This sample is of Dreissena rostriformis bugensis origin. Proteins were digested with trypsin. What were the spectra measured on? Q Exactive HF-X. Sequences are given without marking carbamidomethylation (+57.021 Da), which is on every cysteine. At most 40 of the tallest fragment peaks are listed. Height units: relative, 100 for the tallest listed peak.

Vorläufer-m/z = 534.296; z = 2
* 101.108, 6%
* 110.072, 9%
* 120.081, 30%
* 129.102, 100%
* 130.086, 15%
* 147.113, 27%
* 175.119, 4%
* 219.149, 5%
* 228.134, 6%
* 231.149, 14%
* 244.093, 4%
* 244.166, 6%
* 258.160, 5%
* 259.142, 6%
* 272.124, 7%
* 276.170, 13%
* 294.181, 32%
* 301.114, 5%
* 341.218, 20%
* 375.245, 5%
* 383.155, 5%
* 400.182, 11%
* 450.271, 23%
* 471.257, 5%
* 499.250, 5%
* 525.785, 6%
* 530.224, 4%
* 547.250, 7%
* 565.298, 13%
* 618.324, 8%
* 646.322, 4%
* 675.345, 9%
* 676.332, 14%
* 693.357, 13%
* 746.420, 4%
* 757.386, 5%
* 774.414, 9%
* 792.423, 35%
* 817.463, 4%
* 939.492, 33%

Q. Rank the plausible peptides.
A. KFVQDGVFK - confident

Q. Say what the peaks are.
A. 147.113 y1 | 294.181 y2 | 450.271 y4 | 565.298 y5 | 693.357 y6 | 792.423 y7 | 939.492 y8 | 276.170 b2 | 618.324 b5 | 675.345 b6 | 774.414 b7 | 129.102 y1-18 | 130.086 y1-17 | 676.332 y6-17 | 258.160 b2-18 | 259.142 b2-17 | 757.386 b7-17 | 101.108 a1 | 746.420 a7 | 525.785 p-17^2+ | 228.134 internal-VQ | 244.093 internal-QD | 272.124 internal-DGV | 301.114 internal-QDG | 400.182 internal-VQDG | 120.081 imm. F

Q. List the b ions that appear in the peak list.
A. b2, b5, b6 and b7.

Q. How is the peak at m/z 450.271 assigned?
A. m/z 450.271 = y4; the last 4 residues (GVFK), charge 1+.

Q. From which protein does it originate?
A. 40S ribosomal protein S3 (DPMN_117223, A0A9D4KPG3, Dreissena polymorpha), residues 10 to 18.

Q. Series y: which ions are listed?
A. y1, y2, y4, y5, y6, y7 and y8.